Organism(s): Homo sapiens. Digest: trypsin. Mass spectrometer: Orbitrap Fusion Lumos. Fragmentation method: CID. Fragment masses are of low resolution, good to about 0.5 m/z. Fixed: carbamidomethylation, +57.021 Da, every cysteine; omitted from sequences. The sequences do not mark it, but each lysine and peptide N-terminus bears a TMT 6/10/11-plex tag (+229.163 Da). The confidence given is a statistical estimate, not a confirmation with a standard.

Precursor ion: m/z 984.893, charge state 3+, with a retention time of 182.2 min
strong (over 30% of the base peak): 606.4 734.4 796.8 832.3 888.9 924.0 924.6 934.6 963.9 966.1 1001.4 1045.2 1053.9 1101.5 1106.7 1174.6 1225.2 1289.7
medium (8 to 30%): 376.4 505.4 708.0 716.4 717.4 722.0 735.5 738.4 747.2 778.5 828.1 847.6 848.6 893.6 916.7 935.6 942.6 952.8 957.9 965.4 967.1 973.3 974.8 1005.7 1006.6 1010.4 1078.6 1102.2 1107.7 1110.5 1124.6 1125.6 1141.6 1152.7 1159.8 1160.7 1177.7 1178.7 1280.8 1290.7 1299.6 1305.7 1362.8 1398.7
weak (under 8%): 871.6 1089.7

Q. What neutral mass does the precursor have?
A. 2951.657 Da, calculated as (m/z − 1.00728) × 3.

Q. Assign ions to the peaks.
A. 376.4 y1 +K, 505.4 y2 +E, 606.4 y3 +T, 734.4 y4 +Q, 847.6 y5 +L, 934.6 y6 +S, 1005.7 y7 +A, 1106.7 y8 +T, 1177.7 y9 +A, 1124.6 b8, 747.2 b12 2+, 796.8 b13 2+ +V, 832.3 b14 2+ +A, 888.9 b15 2+ +L, 924.0 b16 2+ +A, 974.8 b17 2+ +T, 1010.4 b18 2+ +A, 1053.9 b19 2+ +S, 1110.5 b20 2+ +L, 1174.6 b21 2+ +Q, 1289.7 b23 2+ +TE, 716.4 y4-H2O, 717.4 y4-NH3, 1089.7 y8-NH3, 1160.7 y9-NH3, 722.0 y12-H2O 2+, 735.5 y4 isotope, 848.6 y5 isotope, 935.6 y6 isotope, 1006.6 y7 isotope, 1107.7 y8 isotope, 1125.6 b8 isotope, 1178.7 y9 isotope

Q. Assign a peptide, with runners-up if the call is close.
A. M[Oxidation]QLHGIAQPVTAVALATASLQTEK
Certainty: 99%

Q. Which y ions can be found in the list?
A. y1, y2, y3, y4, y5, y6, y7, y8 and y9.

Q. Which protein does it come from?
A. GA-binding protein alpha chain (GABPA, Q06546), residues 429 to 452.

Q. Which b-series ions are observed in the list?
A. b8, b12, b13, b14, b15, b16, b17, b18, b19, b20, b21 and b23.